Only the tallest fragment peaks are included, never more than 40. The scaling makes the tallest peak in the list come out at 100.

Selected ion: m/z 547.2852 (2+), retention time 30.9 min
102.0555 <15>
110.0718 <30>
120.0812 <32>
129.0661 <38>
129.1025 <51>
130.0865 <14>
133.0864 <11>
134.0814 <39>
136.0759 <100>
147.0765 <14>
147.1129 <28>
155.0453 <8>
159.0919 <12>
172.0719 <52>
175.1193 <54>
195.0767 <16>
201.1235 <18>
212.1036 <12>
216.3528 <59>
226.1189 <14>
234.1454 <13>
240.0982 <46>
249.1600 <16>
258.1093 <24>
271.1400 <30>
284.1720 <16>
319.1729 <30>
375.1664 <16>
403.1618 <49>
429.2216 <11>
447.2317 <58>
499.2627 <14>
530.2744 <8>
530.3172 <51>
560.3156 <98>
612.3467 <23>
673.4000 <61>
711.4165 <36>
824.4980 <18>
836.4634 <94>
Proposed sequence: EQYLIQGSR
ID confidence: very high, 99%
Modified residues: none
Formula: C47H76N14O16
Matched intensity: 48%
Cleavages seen: 6 of 8
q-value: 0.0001
Organism: Homo sapiens
Observed mass: 1092.556 Da
Stretches of unproven order: E1-Q2, G7-S8
Annotation:
102.0555 <15> "a1"
110.0718 <30> "none"
120.0812 <32> "none"
129.0661 <38> "none"
129.1025 <51> "none"
130.0865 <14> "none"
133.0864 <11> "none"
134.0814 <39> "none"
136.0759 <100> "imm. Y"
147.0765 <14> "none"
147.1129 <28> "none"
155.0453 <8> "none"
159.0919 <12> "none"
172.0719 <52> "none"
175.1193 <54> "y1"
195.0767 <16> "none"
201.1235 <18> "none"
212.1036 <12> "none"
216.3528 <59> "none"
226.1189 <14> "none"
234.1454 <13> "none"
240.0982 <46> "b2-H2O"
249.1600 <16> "none"
258.1093 <24> "b2"
271.1400 <30> "none"
284.1720 <16> "none"
319.1729 <30> "y3"
375.1664 <16> "none"
403.1618 <49> "b3-H2O"
429.2216 <11> "y4-H2O"
447.2317 <58> "y4"
499.2627 <14> "none"
530.2744 <8> "none"
530.3172 <51> "none"
560.3156 <98> "y5"
612.3467 <23> "none"
673.4000 <61> "y6"
711.4165 <36> "none"
824.4980 <18> "none"
836.4634 <94> "y7"

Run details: Experimental condition: material: SDS-PAGE gel band of immunoprecipitate; treatment: immunoprecipitation with monoclonal antibody; extract: antibody pull-down, in-gel digest. Proteolytic enzyme: trypsin. Fragmented by HCD.